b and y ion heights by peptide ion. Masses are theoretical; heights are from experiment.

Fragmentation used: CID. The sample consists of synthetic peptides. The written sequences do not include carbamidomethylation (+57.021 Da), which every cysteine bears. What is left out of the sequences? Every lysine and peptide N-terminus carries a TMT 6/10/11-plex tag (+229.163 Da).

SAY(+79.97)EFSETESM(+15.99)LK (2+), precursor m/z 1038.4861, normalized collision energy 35
376.28=100% y1
907.38=57% b5
953.52=52% y6
1123.45=50% b7
1353.54=48% b9
760.31=43% b4
723.43=41% y4
1316.66=35% y9
477.26=33% y6(2+)
1169.59=32% y8
994.41=30% b6
489.36=28% y2
1700.70=25% b12
852.47=20% y5
631.27=19% b3
1082.56=15% y7
880.39=14% y12(2+)
1759.77=14% y12
1445.70=13% y10
636.40=11% y3
585.30=9% y8(2+)
388.24=8% b2
1224.50=7% b8
1688.73=7% y11
1440.58=6% b10
1587.61=6% b11
317.20=5% b1
844.87=4% y11(2+)
658.83=3% y9(2+)
541.78=2% y7(2+)

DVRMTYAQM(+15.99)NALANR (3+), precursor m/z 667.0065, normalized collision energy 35
827.91=100% y14(2+)
345.20=60% b1
597.81=40% b8(2+)
763.87=20% b11(2+)
820.41=20% b12(2+)
912.95=20% b14(2+)

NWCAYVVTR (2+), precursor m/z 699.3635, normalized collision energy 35
690.32=100% b3
1023.49=97% b6
924.42=90% b5
868.43=73% y7
761.36=72% b4
1054.51=69% y8
344.21=48% b1
1122.56=48% b7
1223.61=39% b8
530.29=21% b2
708.40=21% y6
637.37=17% y5
474.30=12% y4
375.24=11% y3
276.17=4% y2
527.76=1% y8(2+)

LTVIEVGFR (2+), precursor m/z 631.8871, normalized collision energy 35
785.50=100% b5
478.28=85% y4
920.52=59% y8
543.37=27% b3
656.45=26% b4
444.30=25% b2
941.59=25% b7
343.25=23% b1
884.57=20% b6
720.40=18% y6
819.47=18% y7
607.32=13% y5
1088.66=11% b8
379.21=4% y3
460.76=2% y8(2+)
304.16=1% y5(2+)
322.19=1% y2

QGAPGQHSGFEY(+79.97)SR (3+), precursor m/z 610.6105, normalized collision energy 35
768.42=100% b6
838.31=88% y6
925.35=79% y7
496.76=76% b8(2+)
598.80=60% b10(2+)
486.29=53% b3
453.24=42% b7(2+)
531.71=31% y8(2+)
672.77=24% y11(2+)
663.33=22% b11(2+)
525.27=20% b9(2+)
634.22=19% y4
595.73=18% y9(2+)
781.29=17% y5
505.18=16% y3
828.36=16% b13(2+)
784.84=14% b12(2+)
640.36=12% b5
415.25=9% b2
583.34=7% b4
1062.40=7% y8
419.66=6% y6(2+)
262.15=4% y2
358.23=4% b1
391.15=4% y5(2+)
463.18=4% y7(2+)
624.25=4% y10(2+)
905.48=3% b7
708.29=2% y12(2+)
736.80=2% y13(2+)
992.51=2% b8
1049.53=2% b9
317.62=1% y4(2+)

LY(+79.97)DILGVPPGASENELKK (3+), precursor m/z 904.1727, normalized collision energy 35
814.39=100% b4
1083.57=26% b7
701.31=11% b3
984.50=9% b6
864.01=7% y12(2+)
927.48=6% b5
717.42=5% y9(2+)
376.28=4% y1
765.95=4% y10(2+)
892.52=4% y13(2+)
846.62=3% y3
949.06=3% y14(2+)
1005.60=3% y15(2+)
1627.94=3% y11
423.81=2% y3(2+)
545.36=2% y5(2+)
653.39=2% y7(2+)
733.53=2% y2
1530.89=2% y10
343.25=1% b1
688.91=1% y8(2+)
975.66=1% y4
1089.70=1% y5
1218.75=1% y6
1277.67=1% b9
1305.78=1% y7
1433.84=1% y9

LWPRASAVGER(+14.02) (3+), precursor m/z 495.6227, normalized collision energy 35
648.87=100% b10(2+)
474.27=31% y4
391.75=25% b4(2+)
529.33=24% b2
189.13=18% y1
703.37=17% y7
470.78=16% b6(2+)
584.35=15% b9(2+)
478.77=13% y9(2+)
555.83=11% b8(2+)
343.25=10% b1
375.20=10% y3
632.34=10% y6
571.81=8% y10(2+)
237.64=6% y4(2+)
545.30=6% y5
430.24=5% y8(2+)
506.30=4% b7(2+)
427.27=3% b5(2+)
626.39=3% b3
316.67=2% y6(2+)
159.59=1% y2(2+)
940.56=1% b6

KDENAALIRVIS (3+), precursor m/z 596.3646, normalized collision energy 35
351.73=100% b2(2+)
544.31=74% b6(2+)
600.85=44% b7(2+)
473.27=36% b4(2+)
508.79=36% b5(2+)
657.40=27% b8(2+)
1085.63=27% y10
416.25=24% b3(2+)
771.51=23% y7
784.98=14% b10(2+)
700.47=13% y6
842.55=13% y8
956.59=13% y9
474.30=9% y4
294.22=7% b1(2+)
543.32=6% y10(2+)
1087.61=6% b6
1200.66=6% y11
735.45=4% b9(2+)
841.52=4% b11(2+)
702.46=3% b2
831.50=3% b3
219.13=1% y2

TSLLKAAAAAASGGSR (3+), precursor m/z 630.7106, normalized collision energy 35
607.90=100% b8(2+)
572.38=92% b7(2+)
643.42=79% b9(2+)
501.34=78% b5(2+)
780.46=76% y15(2+)
678.93=59% b10(2+)
747.37=56% y9
536.86=55% b6(2+)
714.45=50% b11(2+)
676.34=47% y8
858.51=46% b15(2+)
680.40=44% y13(2+)
889.45=41% y11
644.42=40% b4
605.30=38% y7
818.41=38% y10
757.97=28% b12(2+)
376.19=26% y4
531.33=26% b3
534.26=26% y6
814.99=26% b14(2+)
623.86=17% y12(2+)
331.22=15% b1
736.94=15% y14(2+)
463.23=14% y5
418.25=13% b2
786.48=10% b13(2+)
303.15=6% y7(2+)
1001.68=6% b5
445.23=4% y11(2+)
188.60=3% y4(2+)
262.15=3% y2
319.17=3% y3
338.67=1% y8(2+)
374.19=1% y9(2+)
409.71=1% y10(2+)
1143.75=1% b7
1246.71=1% y12

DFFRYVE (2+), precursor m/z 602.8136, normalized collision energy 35
529.29=100% b6(2+)
398.22=98% b4(2+)
479.75=68% b5(2+)
860.43=60% y6
345.20=46% b1
639.33=21% b3
492.27=18% b2
713.36=11% y5
247.13=6% y2
566.29=5% y4
958.50=5% b5
795.44=4% b4
1057.57=2% b6
410.19=1% y3

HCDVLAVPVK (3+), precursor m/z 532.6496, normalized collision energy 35
512.78=100% b7(2+)
572.40=45% y3
463.24=19% b6(2+)
286.70=18% y3(2+)
376.28=4% y1
1024.54=4% b7
336.24=3% y4(2+)
428.30=3% y6(2+)
475.34=3% y2
561.30=2% b8(2+)
527.26=1% b2
671.47=1% y4